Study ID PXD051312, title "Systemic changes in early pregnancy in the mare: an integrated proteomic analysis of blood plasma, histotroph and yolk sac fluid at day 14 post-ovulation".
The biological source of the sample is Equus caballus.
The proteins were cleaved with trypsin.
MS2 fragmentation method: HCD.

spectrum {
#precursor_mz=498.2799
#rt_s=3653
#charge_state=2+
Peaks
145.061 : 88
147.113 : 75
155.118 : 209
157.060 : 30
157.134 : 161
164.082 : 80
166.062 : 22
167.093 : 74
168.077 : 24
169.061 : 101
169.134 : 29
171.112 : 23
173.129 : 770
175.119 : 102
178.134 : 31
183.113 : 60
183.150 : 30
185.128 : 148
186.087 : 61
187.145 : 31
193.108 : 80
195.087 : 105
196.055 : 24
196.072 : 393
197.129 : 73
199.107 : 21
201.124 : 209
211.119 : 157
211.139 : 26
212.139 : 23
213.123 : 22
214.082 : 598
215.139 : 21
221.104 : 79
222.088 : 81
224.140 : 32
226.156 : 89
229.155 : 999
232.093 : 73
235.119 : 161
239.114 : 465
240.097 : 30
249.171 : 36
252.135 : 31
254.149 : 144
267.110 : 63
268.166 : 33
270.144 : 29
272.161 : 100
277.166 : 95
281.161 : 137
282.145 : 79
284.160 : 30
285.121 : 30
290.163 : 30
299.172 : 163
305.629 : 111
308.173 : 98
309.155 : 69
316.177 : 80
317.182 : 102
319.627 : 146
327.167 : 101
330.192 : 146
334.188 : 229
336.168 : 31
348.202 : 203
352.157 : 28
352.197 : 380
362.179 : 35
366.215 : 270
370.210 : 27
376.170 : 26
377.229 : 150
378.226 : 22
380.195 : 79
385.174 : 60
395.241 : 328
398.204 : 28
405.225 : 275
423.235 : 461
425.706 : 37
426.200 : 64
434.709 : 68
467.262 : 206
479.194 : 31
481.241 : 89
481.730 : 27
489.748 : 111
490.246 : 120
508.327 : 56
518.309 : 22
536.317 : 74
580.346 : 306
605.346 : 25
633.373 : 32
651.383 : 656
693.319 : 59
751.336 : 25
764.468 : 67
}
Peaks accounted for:
| m/z | ion |
|---|---|
| 229.155 | y2 |
| 366.215 | y3 |
| 467.262 | y4 |
| 580.346 | y5 |
| 651.383 | y6 |
| 764.468 | y7 |
| 145.061 | b2 |
| 232.093 | b3 |
| 348.202 | y3-H2O |
| 633.373 | y6-H2O |
| 214.082 | b3-H2O |
| 327.167 | b4-H2O |
| 398.204 | b5-H2O |
| 254.149 | internal SLA-H2O |
| 272.161 | internal SLA |
| 334.188 | internal LTH-H2O |
| 336.168 | internal THP |
| 352.197 | internal LTH |
| 423.235 | internal ALTH |
Matches:
#1 GSSLALTHPL (99%)
Modified residues: none
Formula: C44H74N12O14
Calculated monoisotopic mass: 994.5447 Da
Mass error: +0.5 ppm
Share of listed intensity explained: 40%
From protein: Glucose-6-phosphate exchanger SLC37A2 (SLC37A2, A0A9L0TLV2)
Position in protein: 497-506
Organism: Equus caballus
Observed mass: 994.545 Da
Order not fixed by the main ion series: G1-S2, P9-L10